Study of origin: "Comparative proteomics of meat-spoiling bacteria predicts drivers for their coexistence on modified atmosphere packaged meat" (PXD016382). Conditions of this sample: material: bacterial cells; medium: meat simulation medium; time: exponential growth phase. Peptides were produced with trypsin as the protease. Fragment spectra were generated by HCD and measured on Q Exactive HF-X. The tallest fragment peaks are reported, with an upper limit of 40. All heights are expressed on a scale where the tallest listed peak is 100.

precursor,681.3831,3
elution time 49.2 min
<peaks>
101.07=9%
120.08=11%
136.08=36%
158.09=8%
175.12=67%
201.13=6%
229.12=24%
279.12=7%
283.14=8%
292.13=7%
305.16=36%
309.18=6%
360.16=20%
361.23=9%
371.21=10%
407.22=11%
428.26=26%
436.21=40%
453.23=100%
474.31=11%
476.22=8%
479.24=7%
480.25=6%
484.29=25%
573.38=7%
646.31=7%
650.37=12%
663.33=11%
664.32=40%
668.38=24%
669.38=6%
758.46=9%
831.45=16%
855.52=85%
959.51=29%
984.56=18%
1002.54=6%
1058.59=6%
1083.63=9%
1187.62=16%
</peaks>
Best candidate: unassigned